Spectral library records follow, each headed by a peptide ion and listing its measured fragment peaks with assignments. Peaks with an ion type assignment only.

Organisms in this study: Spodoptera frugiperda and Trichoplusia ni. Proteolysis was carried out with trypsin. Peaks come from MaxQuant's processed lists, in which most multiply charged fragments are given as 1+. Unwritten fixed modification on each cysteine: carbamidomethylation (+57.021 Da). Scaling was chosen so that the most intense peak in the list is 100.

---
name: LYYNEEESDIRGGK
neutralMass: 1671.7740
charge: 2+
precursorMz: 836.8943
mass_to_charge: [136.076, 249.160, 277.155, 530.343, 732.400, 861.447, 990.482, 1119.540, 1233.568, 1396.631]
I: [77, 100, 85, 70, 27, 38, 41, 35, 97, 67]
ion: ["immonium Y", "a2", "b2", "y5", "y7", "y8", "y9", "y10", "y11", "y12"]
Assignment confidence: very strong, 99%

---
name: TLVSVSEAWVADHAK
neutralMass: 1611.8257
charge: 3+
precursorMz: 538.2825
mass_to_charge: [159.092, 159.113, 187.108, 187.144, 215.139, 355.208, 470.238, 541.273, 640.341, 826.424, 897.459, 1026.505, 1113.535, 1212.599, 1299.640, 1398.712]
I: [11, 15, 15, 100, 59, 10, 10, 26, 37, 40, 31, 9, 62, 14, 18, 15]
ion: ["immonium W", "internal-VS-CO", "internal-VS", "a2", "b2", "y3", "y4", "y5", "y6", "y7", "y8", "y9", "y10", "y11", "y12", "y13"]
Assignment confidence: very strong, 99%

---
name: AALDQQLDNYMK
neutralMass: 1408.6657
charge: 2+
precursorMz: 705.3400
mass_to_charge: [129.102, 130.087, 143.082, 147.113, 157.134, 185.129, 201.123, 229.118, 244.093, 256.166, 257.125, 278.153, 300.156, 343.162, 357.176, 371.193, 372.151, 393.141, 441.217, 485.236, 555.261, 670.287, 783.371, 893.424, 894.404, 911.430, 1021.477, 1022.464, 1039.490, 1137.488, 1154.515, 1267.600]
I: [7, 5, 27, 17, 9, 5, 6, 16, 12, 14, 5, 21, 8, 5, 11, 15, 9, 6, 17, 9, 34, 52, 71, 9, 33, 46, 26, 45, 35, 22, 100, 21]
ion: ["y1-H2O", "y1-NH3", "b2", "y1", "internal-AL-CO", "internal-AL", "internal-LD-CO", "internal-LD", "internal-DQ", "b3", "internal-QQ", "y2", "internal-ALD", "internal-LDN", "internal-LDQ", "b4", "internal-DQQ", "internal-DNY", "y3", "internal-LDQQ", "y4", "y5", "y6", "y7-H2O", "y7-NH3", "y7", "y8-H2O", "y8-NH3", "y8", "y9-NH3", "y9", "y10"]
Assignment confidence: very strong, 99%

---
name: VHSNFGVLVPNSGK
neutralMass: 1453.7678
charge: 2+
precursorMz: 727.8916
mass_to_charge: [129.102, 209.141, 212.104, 237.135, 291.166, 299.137, 324.168, 438.207, 502.262, 601.328, 642.297, 678.361, 714.403, 741.362, 854.450, 870.506, 953.518, 1218.647]
I: [4, 6, 3, 49, 11, 5, 5, 3, 100, 11, 3, 5, 5, 6, 12, 5, 11, 19]
ion: ["y1-H2O", "a2", "internal-PN", "b2", "y3", "internal-PNS", "b3", "b4", "y5", "y6", "b6", "y13++", "y7", "b7", "b8", "y9", "b9", "y12"]
Assignment confidence: very strong, 99%

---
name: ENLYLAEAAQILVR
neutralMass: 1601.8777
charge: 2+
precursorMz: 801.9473
mass_to_charge: [175.119, 244.093, 271.139, 357.178, 699.452, 770.491, 899.535, 970.572, 1083.661, 1246.708]
I: [11, 50, 13, 42, 11, 12, 50, 100, 48, 15]
ion: ["y1", "b2", "internal-AAQ", "b3", "y6", "y7", "y8", "y9", "y10", "y11"]
Assignment confidence: very strong, 99%

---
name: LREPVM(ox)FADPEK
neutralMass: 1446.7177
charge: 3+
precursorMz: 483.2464
mass_to_charge: [120.081, 129.103, 130.086, 147.113, 199.107, 227.103, 248.647, 253.166, 258.145, 270.192, 276.155, 298.181, 334.141, 355.199, 371.239, 373.209, 383.205, 471.211, 481.179, 488.236, 496.288, 559.271, 567.363, 595.357, 678.393, 706.342, 742.393, 789.377, 853.376, 889.458, 1011.528]
I: [14, 8, 6, 15, 6, 11, 16, 6, 5, 6, 5, 2, 4, 3, 5, 98, 7, 2, 2, 14, 40, 20, 69, 100, 13, 68, 30, 27, 23, 2, 45]
ion: ["immonium F", "y1-H2O", "y1-NH3", "y1", "internal-EP-CO", "internal-EP", "b4++", "b2-NH3", "y2-H2O", "b2", "y2", "b5++", "internal-FAD", "y3-H2O", "a3", "y3", "internal-REP", "y4-NH3", "internal-M(ox)FAD", "y4", "b4", "y5", "a5", "b5", "b6-CH4SO", "y6", "b6", "y7-CH4SO", "y7", "b7", "b9-CH4SO"]
Assignment confidence: very strong, 99%